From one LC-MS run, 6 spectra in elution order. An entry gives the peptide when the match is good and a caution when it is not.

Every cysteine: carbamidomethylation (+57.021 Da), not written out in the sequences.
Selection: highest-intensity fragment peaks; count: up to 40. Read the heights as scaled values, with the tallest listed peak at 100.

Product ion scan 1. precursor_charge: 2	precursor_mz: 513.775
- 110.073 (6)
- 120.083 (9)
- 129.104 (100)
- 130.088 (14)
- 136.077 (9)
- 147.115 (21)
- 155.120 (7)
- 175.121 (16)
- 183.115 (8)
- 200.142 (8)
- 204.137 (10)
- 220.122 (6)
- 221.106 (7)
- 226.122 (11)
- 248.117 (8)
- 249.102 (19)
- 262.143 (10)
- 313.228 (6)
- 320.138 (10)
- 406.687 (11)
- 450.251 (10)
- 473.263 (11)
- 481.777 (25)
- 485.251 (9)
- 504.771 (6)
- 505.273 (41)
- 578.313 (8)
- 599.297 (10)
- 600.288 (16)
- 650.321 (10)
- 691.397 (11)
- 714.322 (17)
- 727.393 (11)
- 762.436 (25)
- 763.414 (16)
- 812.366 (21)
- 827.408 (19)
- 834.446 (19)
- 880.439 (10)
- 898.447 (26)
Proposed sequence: KAISM(ox)AFDK
Posterior probability: 40%
Other possibilities: KALSM(ox)AFDK, probability 40%; KAIAMSYDK, probability 15%
Ion assignments under the best match: 129.104: y1-18; 898.447: y8; 481.777: prec-64^2; 147.115: y1; 827.408: y7; 834.446: y8-64; 714.322: y6; 763.414: y7-64; 130.088: y1-17; 650.321: y6-64; 262.143: y2; 880.439: b8; 120.083: immonium F; 200.142: b2; 183.115: b2-17; 504.771: prec-18^2; 313.228: b3
Likely interfering peptide: ARQENKPDYFDR/3 at m/z 513.59, with 175.121: y1; 485.251: b4; 599.297: b5; 600.288: y4; 727.393: b6; 812.366: y6

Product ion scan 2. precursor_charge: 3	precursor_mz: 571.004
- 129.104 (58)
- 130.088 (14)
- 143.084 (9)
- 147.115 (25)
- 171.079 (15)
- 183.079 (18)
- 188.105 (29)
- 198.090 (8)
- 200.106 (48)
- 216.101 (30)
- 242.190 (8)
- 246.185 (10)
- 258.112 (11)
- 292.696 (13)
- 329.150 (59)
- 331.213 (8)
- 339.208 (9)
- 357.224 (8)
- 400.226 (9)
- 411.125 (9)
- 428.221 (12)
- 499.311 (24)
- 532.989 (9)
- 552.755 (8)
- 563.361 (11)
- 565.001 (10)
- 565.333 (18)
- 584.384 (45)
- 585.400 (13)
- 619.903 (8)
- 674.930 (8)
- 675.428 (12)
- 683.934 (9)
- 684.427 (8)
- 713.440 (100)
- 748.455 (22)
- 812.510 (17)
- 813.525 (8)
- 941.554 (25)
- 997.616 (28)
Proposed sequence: NTEQLKPSTKPAAVVK
Posterior probability: 99%
Elemental formula: C75H131N21O24
Bond coverage: 10 of 15
Ion assignments: 129.104: y1-18; 584.384: y6; 216.101: b2; 188.105: a2; 997.616: y10; 147.115: y1; 499.311: y10^2; 748.455: y14^2; 565.333: prec-17^3; 130.088: y1-17; 292.696: y6^2; 675.428: y13-18^2+i; 563.361: y11^2; 246.185: y2; 565.001: prec-18^3; 532.989: y15^3; 683.934: y13^2; 339.208: PAAV internal; 198.090: b2-18; 619.903: y12^2; 813.525: y8; 674.930: y13-18^2
Likely interfering peptide: AQEVPEAIRK/2 at m/z 570.83, with 200.106: b2; 329.150: b3; 428.221: b4; 713.440: y6; 812.510: y7; 941.554: y8

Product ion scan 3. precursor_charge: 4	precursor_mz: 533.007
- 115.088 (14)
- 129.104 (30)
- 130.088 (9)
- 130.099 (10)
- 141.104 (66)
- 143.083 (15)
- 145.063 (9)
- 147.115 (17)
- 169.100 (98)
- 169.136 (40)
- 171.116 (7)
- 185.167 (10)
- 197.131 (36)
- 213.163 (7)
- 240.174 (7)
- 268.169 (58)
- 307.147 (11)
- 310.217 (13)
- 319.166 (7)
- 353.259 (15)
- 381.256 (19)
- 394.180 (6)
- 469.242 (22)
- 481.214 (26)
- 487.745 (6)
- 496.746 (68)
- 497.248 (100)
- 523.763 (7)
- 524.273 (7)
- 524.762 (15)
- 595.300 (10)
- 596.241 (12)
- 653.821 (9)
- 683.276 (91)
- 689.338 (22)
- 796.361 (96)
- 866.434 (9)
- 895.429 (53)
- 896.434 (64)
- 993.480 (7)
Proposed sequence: SGEYKDIM(ox)SQSRPVTDGDK
Posterior probability: 90%
Elemental formula: C87H141N25O35S
Bond coverage: 4 of 18
Ion assignments: 129.104: y1-18; 147.115: y1; 595.300: y11^2; 145.063: b2; 130.088: y1-17; 319.166: y3

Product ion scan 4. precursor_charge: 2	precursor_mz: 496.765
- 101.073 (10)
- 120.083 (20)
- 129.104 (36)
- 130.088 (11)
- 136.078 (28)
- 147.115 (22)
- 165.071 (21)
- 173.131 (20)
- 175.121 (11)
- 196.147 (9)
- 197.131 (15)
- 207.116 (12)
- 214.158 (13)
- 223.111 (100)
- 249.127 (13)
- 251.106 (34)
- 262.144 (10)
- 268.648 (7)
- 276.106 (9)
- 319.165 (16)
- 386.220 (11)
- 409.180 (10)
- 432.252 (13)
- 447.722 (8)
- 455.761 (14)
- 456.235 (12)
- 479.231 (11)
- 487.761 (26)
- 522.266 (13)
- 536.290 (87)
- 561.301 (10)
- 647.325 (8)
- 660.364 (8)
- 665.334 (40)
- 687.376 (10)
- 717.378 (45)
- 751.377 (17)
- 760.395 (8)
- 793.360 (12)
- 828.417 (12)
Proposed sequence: QLTQIM(ox)DK
Posterior probability: 99%
Elemental formula: C41H73N11O15S
Bond coverage: 5 of 7
Ion assignments: 129.104: y1-18; 487.761: prec-18^2; 147.115: y1; 751.377: y6; 214.158: a2; 522.266: y4; 130.088: y1-17; 409.180: y3; 262.144: y2; 101.073: a1; 687.376: y6-64

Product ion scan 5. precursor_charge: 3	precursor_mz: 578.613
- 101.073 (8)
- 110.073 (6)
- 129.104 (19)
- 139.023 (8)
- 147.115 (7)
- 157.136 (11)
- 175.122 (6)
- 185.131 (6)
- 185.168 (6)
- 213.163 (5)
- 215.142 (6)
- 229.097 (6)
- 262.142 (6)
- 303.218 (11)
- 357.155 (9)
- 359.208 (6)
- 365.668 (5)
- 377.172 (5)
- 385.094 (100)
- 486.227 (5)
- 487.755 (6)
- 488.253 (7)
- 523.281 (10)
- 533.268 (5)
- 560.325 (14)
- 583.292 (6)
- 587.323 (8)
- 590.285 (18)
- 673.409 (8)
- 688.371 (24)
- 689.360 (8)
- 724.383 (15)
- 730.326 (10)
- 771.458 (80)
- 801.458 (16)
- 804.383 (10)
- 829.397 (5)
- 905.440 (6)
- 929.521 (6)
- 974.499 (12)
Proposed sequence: TTHTAAM(ox)VTDVGGVDDK
Posterior probability: 99%
Elemental formula: C70H116N20O29S
Bond coverage: 10 of 16
Ion assignments: 129.104: y1-18; 590.285: y6; 804.383: y8; 730.326: b7; 689.360: y7; 147.115: y1; 583.292: b6; 262.142: y2; 905.440: y9; 110.073: immonium H; 829.397: b8; 377.172: y3; 533.268: y5; 365.668: b7^2

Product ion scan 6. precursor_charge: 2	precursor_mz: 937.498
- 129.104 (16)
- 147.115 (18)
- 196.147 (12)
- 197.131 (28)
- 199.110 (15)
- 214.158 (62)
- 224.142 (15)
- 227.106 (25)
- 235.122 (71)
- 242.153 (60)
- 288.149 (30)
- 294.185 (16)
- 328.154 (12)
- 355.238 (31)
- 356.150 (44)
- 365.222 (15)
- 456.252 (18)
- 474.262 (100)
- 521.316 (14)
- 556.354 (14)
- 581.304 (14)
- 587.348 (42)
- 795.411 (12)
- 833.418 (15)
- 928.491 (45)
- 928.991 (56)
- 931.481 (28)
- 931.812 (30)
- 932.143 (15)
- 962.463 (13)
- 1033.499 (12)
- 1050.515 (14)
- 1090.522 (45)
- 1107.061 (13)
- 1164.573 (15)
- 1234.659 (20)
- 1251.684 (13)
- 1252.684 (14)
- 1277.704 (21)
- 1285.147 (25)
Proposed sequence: HPAGAYPFGDLAGVGVAFK
Posterior probability: 90%
Elemental formula: C89H128N22O23
Bond coverage: 6 of 18
Ion assignments: 235.122: b2; 928.991: prec-17^2; 928.491: prec-18^2; 288.149: b3-18; 1277.704: y13; 147.115: y1; 294.185: y2; 129.104: y1-18; 365.222: y3; 521.316: y5
Likely interfering peptide: QLLQDLGREPTPEEIGAEMDLPTEK/3 at m/z 937.15, with 242.153: b2; 355.238: b3; 474.262: y4; 587.348: y5; 833.418: y7; 962.463: y8; 1033.499: y9; 1090.522: y10; 1251.684: b11

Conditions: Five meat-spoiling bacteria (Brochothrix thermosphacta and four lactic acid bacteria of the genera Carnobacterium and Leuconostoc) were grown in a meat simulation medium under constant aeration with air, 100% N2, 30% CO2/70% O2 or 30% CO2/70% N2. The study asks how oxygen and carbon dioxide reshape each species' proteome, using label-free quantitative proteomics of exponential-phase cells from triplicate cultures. Sample details: material: bacterial cells; medium: meat simulation medium; time: exponential growth phase. The proteins had been digested by trypsin. Data were collected with HCD fragmentation on Q Exactive HF-X.